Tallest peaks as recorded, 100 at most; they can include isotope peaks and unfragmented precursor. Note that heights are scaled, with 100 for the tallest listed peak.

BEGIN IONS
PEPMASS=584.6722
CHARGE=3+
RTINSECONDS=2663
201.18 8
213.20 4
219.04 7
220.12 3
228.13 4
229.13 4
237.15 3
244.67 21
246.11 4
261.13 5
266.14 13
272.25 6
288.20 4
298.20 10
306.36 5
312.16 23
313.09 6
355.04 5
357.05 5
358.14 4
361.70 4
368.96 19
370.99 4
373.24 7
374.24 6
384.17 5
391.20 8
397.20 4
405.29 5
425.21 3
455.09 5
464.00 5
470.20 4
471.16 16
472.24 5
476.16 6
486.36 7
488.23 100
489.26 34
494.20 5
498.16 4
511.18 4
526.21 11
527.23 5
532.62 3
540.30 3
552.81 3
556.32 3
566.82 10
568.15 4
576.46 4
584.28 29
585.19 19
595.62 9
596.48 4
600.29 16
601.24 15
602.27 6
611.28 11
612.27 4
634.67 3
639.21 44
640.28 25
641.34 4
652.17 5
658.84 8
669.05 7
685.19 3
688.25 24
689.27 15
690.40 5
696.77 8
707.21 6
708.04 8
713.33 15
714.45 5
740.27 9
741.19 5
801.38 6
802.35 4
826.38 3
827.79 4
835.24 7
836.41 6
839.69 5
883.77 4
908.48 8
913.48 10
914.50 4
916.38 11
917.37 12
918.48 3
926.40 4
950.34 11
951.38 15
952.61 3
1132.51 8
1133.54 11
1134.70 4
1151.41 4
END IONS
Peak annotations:
a2 228.13
y2 272.25
y3 373.24
b3 384.17
y4 486.36
b5 540.30
y5 600.29
y6 713.33
y6 13C 714.45
b7 740.27
b7 13C 741.19
y7 826.38
y8 913.48
y8 13C 914.50
b9 926.40
Candidates, best first: {"GK(+70.04)QVGEAVSILNLTPR": "75%"}
Precursor neutral mass: 1750.995 Da

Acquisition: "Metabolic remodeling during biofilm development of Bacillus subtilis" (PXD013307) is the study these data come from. The sample under study is from Bacillus subtilis subsp. subtilis NCIB 3610 = ATCC 6051 = DSM 10. Recorded for this sample: strain: NCIB 3610; material: pellicle biofilm cells; time: 28 h. The peptides result from digestion with trypsin. The method of fragmentation was HCD. The fragment scans are low resolution (about ±0.5 m/z).